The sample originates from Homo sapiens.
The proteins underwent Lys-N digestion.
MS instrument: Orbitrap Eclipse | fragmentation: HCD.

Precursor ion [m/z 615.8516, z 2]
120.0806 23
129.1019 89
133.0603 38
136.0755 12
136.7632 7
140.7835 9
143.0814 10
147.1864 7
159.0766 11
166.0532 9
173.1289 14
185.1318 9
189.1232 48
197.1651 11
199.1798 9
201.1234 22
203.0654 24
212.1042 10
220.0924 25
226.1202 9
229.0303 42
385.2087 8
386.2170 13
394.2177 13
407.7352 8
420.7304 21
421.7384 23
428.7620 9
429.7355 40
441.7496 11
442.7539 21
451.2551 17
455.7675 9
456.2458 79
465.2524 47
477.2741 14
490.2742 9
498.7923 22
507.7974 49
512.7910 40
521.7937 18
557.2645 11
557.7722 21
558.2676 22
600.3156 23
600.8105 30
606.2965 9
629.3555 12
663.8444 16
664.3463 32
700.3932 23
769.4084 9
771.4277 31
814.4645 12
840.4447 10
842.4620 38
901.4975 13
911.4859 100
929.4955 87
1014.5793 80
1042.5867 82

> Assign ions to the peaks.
[(189.1232, "y2"), (629.3555, "b5"), (700.3932, "b6"), (771.4277, "b7"), (386.2170, "b7²⁺"), (842.4620, "b8"), (421.7384, "b8²⁺"), (929.4955, "b9"), (465.2524, "b9²⁺"), (1042.5867, "b10"), (521.7937, "b10²⁺"), (911.4859, "b9-H2O"), (456.2458, "b9-H2O²⁺"), (512.7910, "b10-H2O²⁺"), (901.4975, "a9"), (143.0814, "int AA"), (159.0766, "int AS"), (173.1289, "int SI-CO"), (201.1234, "int SI")]

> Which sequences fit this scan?
KRLC(cam)AAAASILG
Certainty: 99%
Next best: none close

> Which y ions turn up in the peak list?
y2.

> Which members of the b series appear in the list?
b5, b6, b7, b8, b9 and b10.